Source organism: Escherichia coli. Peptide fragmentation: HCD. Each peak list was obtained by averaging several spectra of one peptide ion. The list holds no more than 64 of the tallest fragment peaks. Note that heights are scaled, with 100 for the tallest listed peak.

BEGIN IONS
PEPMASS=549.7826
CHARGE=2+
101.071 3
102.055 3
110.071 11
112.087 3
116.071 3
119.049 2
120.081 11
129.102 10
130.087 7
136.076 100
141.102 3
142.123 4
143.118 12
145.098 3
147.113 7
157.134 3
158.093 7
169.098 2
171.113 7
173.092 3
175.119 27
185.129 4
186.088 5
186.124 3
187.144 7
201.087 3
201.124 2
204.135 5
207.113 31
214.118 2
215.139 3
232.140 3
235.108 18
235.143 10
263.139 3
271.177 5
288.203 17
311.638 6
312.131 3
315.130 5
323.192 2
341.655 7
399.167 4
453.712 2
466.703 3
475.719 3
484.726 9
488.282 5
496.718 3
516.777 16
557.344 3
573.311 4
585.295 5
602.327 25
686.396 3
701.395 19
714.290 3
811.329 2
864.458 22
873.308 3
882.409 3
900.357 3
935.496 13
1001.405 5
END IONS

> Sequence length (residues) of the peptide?
Residues: 9.

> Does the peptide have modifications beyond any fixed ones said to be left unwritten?
Modifications to report: none.

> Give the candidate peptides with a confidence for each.
YAYVNAEIR [99%]

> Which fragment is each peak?
175.119 y1+ +R | 288.203 y2+ +I | 488.282 y4+ +AE | 602.327 y5+ +N | 701.395 y6+ +V | 864.458 y7+ +Y | 935.496 y8+ +A | 235.108 b2+ +YA | 158.093 y1-NH3+ | 271.177 y2-NH3+ | 585.295 y5-NH3+ | 207.113 a2+ | 173.092 int. AE-CO | 186.088 int. NA | 186.124 int. VN-CO | 201.087 int. AE | 214.118 int. VN | 235.143 int. YV-CO | 263.139 int. YV | 315.130 int. NAE | 102.055 imm(E) | 112.087 imm(R-NH3) | 136.076 imm(Y)

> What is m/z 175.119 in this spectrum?
The identity of the m/z 175.119 peak is y1+: the last residue (R), charge 1+.